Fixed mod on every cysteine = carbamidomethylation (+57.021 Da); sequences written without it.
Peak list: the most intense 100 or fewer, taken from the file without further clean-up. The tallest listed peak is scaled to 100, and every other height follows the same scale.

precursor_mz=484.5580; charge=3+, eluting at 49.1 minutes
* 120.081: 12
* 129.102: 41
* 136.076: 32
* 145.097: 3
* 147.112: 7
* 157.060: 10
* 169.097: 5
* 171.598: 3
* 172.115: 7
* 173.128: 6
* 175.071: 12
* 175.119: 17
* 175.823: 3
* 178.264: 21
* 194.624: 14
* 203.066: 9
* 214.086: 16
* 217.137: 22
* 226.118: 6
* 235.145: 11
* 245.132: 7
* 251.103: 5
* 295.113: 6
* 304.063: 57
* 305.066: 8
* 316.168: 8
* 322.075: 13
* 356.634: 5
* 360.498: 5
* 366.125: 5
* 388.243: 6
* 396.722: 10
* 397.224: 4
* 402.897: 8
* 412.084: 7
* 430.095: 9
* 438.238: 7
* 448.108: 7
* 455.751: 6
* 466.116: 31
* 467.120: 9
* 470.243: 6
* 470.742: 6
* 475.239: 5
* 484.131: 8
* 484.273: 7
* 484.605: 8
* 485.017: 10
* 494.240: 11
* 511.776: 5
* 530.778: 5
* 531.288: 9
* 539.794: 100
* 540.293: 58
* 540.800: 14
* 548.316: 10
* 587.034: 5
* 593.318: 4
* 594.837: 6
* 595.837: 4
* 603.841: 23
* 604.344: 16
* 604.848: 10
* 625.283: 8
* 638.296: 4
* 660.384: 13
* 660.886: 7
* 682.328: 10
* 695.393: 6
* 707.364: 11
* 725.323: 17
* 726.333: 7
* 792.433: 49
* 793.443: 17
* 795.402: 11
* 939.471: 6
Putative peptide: SDYFM[+15.9949]PFSTGKR, 99%
Modified residues: oxidation on M5 | Precursor error: -2.0 ppm | Bond coverage: 6 of 11 | Observed mass: 1450.652 Da
Marked peaks: 175.119 [y1+] | 548.316 [y5+] | 792.433 [y7+] | 396.722 [y7++] | 939.471 [y8+] | 470.243 [y8++] | 203.066 [b2+] | 366.125 [b3+] | 531.288 [y5-NH3+] | 438.238 [y8-CH4SO++] | 175.071 [a2+] | 726.333 [precursor++] | 120.081 [Imm-F] | 136.076 [Imm-Y] | 397.224 [y7++ isotope] | 470.742 [y8++ isotope] | 793.443 [y7+ isotope]

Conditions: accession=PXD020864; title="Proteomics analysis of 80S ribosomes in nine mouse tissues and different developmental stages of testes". The sample was obtained from Mus musculus. Sample conditions: material: liver; time: adult; extract: 80S ribosome (monosome) proteins. The enzyme used for digestion was trypsin. Fragmentation: HCD; instrument: Orbitrap Fusion Lumos.